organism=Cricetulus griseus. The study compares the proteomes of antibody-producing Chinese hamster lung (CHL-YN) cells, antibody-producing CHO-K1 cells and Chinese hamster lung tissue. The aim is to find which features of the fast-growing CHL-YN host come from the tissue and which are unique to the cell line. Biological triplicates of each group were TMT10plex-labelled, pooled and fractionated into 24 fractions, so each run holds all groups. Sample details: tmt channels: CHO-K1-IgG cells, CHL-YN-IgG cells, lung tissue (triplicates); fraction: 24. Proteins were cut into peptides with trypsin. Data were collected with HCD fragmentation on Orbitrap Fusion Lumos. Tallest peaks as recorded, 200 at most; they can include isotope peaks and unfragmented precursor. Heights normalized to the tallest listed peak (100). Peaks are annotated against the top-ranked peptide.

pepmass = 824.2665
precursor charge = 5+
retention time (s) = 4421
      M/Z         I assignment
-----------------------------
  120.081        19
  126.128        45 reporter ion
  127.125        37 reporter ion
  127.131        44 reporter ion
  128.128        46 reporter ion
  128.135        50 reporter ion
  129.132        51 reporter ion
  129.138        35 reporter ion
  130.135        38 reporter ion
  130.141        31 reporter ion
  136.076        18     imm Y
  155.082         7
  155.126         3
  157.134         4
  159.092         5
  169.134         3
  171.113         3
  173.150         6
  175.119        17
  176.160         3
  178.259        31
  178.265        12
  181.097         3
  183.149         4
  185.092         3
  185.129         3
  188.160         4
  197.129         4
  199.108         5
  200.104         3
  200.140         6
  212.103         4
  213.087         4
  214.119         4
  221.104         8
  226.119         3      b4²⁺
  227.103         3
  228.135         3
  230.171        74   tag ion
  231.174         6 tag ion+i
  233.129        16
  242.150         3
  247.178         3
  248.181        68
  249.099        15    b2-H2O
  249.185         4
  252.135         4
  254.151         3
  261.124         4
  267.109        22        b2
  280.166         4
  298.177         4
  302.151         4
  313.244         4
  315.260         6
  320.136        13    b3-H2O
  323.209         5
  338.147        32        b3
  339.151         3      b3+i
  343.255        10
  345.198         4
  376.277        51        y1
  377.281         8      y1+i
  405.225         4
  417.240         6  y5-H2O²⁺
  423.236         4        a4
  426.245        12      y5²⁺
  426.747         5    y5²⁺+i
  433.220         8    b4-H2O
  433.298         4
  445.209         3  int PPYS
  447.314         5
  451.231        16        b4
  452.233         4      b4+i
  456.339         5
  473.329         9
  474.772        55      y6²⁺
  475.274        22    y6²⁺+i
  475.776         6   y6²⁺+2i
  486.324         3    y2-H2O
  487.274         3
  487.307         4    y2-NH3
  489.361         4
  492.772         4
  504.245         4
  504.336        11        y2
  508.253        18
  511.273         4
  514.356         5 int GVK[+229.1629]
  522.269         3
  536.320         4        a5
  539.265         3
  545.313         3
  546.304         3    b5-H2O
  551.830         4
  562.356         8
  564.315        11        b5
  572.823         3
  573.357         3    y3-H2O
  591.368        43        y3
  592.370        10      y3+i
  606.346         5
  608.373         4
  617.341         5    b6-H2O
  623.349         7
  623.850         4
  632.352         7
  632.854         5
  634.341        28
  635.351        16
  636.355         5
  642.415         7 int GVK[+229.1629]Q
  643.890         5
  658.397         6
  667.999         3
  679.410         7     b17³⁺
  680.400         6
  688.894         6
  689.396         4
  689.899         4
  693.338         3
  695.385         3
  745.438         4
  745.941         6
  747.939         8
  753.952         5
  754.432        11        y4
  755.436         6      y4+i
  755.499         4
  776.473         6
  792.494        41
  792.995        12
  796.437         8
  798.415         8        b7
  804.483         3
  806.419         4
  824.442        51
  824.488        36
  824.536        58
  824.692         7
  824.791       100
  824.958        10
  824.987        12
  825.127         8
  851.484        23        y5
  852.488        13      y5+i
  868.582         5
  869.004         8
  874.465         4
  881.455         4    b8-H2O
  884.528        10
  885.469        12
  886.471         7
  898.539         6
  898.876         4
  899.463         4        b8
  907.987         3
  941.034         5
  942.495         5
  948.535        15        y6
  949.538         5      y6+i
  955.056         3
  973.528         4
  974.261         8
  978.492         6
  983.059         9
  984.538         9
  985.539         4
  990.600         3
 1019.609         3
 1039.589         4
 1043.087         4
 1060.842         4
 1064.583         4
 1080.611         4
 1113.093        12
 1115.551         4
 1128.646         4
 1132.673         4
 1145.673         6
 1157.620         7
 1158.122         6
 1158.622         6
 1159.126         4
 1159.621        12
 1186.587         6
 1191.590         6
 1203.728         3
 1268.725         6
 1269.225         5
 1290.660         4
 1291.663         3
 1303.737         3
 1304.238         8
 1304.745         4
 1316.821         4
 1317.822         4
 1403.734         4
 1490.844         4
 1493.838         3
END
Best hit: EHALLAYTLGVK[+229.1629]QLIVGVNK[+229.1629]MDSTEPPYSQK[+229.1629] (0.90)
Elemental formula: C178[13C]12H309N42[15N]3O53S | Calculated monoisotopic mass: 4116.2902 Da | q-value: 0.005 | Precursor neutral mass: 4116.296 Da